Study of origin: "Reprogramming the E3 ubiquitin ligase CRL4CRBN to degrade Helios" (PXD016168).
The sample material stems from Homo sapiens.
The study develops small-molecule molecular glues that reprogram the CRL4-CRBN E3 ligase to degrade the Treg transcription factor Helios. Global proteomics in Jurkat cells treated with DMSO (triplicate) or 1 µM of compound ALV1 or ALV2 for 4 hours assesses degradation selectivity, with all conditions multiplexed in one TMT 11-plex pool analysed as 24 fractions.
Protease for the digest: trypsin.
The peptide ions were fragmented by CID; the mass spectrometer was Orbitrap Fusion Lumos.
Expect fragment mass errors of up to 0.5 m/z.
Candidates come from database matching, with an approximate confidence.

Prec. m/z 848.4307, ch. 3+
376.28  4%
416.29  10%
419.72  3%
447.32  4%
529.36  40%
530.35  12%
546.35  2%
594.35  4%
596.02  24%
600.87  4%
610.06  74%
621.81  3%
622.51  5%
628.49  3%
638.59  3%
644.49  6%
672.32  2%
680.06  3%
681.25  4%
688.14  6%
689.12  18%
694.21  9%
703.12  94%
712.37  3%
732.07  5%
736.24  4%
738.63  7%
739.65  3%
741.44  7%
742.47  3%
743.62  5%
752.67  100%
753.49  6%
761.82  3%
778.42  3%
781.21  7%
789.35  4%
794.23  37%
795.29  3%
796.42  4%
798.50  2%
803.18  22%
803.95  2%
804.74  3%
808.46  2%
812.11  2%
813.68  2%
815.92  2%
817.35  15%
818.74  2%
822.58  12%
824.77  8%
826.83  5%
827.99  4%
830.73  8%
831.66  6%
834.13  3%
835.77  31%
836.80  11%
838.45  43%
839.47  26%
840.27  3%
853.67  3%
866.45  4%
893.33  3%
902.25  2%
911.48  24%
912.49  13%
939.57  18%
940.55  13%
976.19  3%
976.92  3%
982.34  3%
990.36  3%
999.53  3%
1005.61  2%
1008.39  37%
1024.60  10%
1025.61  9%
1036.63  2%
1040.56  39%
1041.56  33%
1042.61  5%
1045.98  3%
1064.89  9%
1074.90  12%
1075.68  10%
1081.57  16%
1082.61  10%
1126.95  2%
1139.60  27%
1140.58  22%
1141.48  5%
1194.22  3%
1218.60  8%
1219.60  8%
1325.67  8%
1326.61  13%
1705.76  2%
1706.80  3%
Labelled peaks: 416.29 = y4, 419.72 = y8++, 529.36 = y5, 530.35 = y5 13C, 610.06 = b10++, 644.49 = y6, 694.21 = y20+++ or b11-H2O++, 703.12 = b11++, 732.07 = y13++, 741.44 = y7, 742.47 = y7 13C, 752.67 = b12++, 778.42 = b6-H2O, 794.23 = b13-H2O++, 796.42 = b6, 803.18 = b13++, 817.35 = y15++, 838.45 = y8, 839.47 = y8 13C, 853.67 = b14++, 911.48 = b7, 912.49 = b7 13C, 939.57 = y9, 940.55 = y9 13C, 1008.39 = b17++, 1024.60 = b8, 1040.56 = y10, 1064.89 = b18++, 1081.57 = b9, 1082.61 = b9 13C, 1139.60 = y11, 1140.58 = y11 13C, 1218.60 = b10, 1219.60 = b10 13C, 1325.67 = y12
Suggested sequence: [TMT6plex]-SFSTGSDLGHWVTTPPDIPGSR
Confidence: high, 99%
Modifications: a TMT 6/10/11-plex tag on the N-terminus
Formula: C110[13C]4H172N29[15N]O36
Calculated monoisotopic mass: 2542.2655 Da
Matched intensity: 68%
Bonds covered: 13 of 21
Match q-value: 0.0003
Protein match: Mitochondrial outer membrane protein SLC25A46 (SLC25A46, Q96AG3)
Taxon: Homo sapiens
Observed mass: 2542.270 Da